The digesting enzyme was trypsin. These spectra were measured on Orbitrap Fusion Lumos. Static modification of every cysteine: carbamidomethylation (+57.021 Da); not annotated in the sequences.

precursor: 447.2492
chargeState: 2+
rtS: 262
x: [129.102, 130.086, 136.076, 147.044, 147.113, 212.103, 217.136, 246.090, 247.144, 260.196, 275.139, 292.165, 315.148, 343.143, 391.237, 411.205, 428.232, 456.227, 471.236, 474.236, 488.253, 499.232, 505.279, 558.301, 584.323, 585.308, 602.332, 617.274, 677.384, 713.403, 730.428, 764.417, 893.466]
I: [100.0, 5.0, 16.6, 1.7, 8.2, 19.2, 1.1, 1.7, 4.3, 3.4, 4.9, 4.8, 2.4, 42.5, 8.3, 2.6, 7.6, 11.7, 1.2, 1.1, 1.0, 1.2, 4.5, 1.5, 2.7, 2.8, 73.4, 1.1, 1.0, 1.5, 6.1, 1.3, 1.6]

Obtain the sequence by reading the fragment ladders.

For precursor m/z 447.2492 and charge 2+: neutral mass 892.484 Da.

y ions: C-terminus first, starting mass water plus a proton (19.018):
y1 147.113: +128.095 = K
y2 260.196: +113.083 = L/I
y3 391.237: +131.041 = M
y4 505.279: +114.042 = N
y5 602.332: +97.053 = P
y6 730.428: +128.096 = K
Subtract the last y ion from the whole peptide (MH+): 163.06 = Y

Peptide matched to the spectrum: YKPNMIK, computed mass 892.484 Da. The steps do not tell L from I, so the letters chosen there are not shown by the ladders.

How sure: 99%
Ions assigned: 147.113 = y1+, 260.196 = y2+, 391.237 = y3+, 505.279 = y4+, 602.332 = y5+, 730.428 = y6+, 292.165 = b2+, 129.102 = y1-H2O+, 130.086 = y1-NH3+, 488.253 = y4-NH3+, 585.308 = y5-NH3+, 713.403 = y6-NH3+, 275.139 = b2-NH3+, 617.274 = b5-NH3+, 212.103 = int(PN), 246.090 = int(NM), 343.143 = int(PNM), 456.227 = int(PNMI), 471.236 = int(KPNM), 136.076 = immonium Y